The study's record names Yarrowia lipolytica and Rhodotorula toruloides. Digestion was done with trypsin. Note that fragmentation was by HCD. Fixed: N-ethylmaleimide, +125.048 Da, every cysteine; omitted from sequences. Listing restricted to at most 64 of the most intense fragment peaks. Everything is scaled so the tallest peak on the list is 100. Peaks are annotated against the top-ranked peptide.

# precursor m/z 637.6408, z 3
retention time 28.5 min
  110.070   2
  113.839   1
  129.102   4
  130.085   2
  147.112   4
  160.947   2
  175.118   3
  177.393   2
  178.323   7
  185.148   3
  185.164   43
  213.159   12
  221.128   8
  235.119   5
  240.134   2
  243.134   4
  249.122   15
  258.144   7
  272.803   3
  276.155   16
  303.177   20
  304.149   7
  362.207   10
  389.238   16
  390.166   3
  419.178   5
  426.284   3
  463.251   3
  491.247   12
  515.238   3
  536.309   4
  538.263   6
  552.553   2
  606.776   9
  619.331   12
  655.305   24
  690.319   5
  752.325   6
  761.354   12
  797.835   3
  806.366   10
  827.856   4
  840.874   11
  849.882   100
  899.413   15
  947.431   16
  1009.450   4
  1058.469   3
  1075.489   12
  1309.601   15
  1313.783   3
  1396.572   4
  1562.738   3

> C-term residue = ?
Residue: arginine (R).

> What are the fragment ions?
175.118 y1+; 303.177 y2+; 690.319 y6+; 761.354 y7+; 947.431 y8+; 1075.489 y9+; 606.776 y10++; 1309.601 y11+; 655.305 y11++; 806.366 y14++; 849.882 y15++; 899.413 y16++; 213.159 b2+; 1058.469 y9-NH3+; 840.874 y15-H2O++; 185.164 a2+; 235.119 int PH; 110.070 imm(H)

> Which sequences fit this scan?
* IVSSNTPHQWAGTNDQR - 99%

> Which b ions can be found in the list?
b2.

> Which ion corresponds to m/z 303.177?
m/z 303.177: y2+, the last 2 residues (QR), charge 1+.

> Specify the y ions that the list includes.
y1, y2, y6, y7, y8, y9, y10, y11, y14, y15 and y16.